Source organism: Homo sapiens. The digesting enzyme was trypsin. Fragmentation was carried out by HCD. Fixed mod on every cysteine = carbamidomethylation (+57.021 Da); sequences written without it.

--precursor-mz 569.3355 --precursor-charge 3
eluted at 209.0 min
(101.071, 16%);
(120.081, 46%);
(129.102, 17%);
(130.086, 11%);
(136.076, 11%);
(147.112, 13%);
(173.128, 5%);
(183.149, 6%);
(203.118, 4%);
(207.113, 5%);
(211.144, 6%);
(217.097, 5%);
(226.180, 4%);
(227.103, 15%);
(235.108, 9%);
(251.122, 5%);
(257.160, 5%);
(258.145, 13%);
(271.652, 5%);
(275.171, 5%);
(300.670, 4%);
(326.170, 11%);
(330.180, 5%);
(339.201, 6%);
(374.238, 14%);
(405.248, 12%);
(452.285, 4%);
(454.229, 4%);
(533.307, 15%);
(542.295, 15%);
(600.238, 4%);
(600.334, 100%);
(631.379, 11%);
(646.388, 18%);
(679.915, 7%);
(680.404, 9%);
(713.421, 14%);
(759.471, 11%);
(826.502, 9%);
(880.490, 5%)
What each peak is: y1 = 147.112 | y2 = 275.171 | y3 = 374.238 | y5 = 600.334 | y5++ = 300.670 | y6 = 713.421 | y7 = 826.502 | y11++ = 631.379 | b2 = 235.108 | b5 = 542.295 | b8 = 880.490 | y1-H2O = 129.102 | y1-NH3 = 130.086 | y2-H2O = 257.160 | y2-NH3 = 258.145 | b2-H2O = 217.097 | b3-H2O = 330.180 | a2 = 207.113 | LP-CO internal = 183.149 | LP internal = 211.144 | PE internal = 227.103 | PEV internal = 326.170 | PLQ internal = 339.201 | LPPP internal = 405.248 | PLQL internal = 452.285 | PEVQ internal = 454.229 | PPPLQ internal = 533.307 | PPPLQL internal = 646.388 | Imm-Q = 101.071 | Imm-F = 120.081
Candidates:
* FSLPPPLQLIPEVQK	0.99
Organism: Homo sapiens | Precursor neutral mass: 1704.985 Da